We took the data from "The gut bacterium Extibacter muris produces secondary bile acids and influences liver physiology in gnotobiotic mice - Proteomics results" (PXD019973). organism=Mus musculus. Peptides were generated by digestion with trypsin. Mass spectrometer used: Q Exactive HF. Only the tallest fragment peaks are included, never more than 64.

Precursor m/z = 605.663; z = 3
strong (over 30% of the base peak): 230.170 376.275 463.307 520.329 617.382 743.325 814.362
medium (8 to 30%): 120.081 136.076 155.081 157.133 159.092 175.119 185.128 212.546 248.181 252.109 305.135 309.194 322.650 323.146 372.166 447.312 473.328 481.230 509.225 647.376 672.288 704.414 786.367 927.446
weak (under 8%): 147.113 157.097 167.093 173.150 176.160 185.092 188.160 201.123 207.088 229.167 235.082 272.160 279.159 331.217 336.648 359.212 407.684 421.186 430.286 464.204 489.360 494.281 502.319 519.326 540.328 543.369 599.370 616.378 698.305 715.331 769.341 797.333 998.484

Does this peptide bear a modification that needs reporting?
Yes. Modification list: a TMT 6/10/11-plex tag on K15.

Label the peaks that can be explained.
y1 +K[TMT6plex] = 376.275; y2 +S = 463.307; y3 +G = 520.329; y4 +P = 617.382; y4++ = 309.194; y5 +S = 704.414; b2 +HN = 252.109; b3 +A = 323.146; b4 +W = 509.225; b5 +Y = 672.288; b5++ = 336.648; b6 +A = 743.325; b6++ = 372.166; b7 +A = 814.362; b7++ = 407.684; b8 +L = 927.446; b9 +A = 998.484; y3-H2O = 502.319; y4-H2O = 599.370; b2-NH3 = 235.082; b3-H2O = 305.135; b7-NH3 = 797.333; a4 = 481.230; a6 = 715.331; a7 = 786.367; internal-PG = 155.081; internal-SP-CO = 157.097; internal-AL-CO = 157.133; internal-SP = 185.092; internal-AL = 185.128; internal-LS = 201.123; internal-ALS = 272.160; internal-AWY = 421.186; immonium Y = 136.076; immonium W = 159.092; cleaved tag = 230.170

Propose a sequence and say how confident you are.
HNAWYAALALSPGSK[TMT6plex] [99%]

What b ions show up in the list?
b2, b3, b4, b5, b6, b7, b8 and b9.

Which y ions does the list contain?
y1, y2, y3, y4 and y5.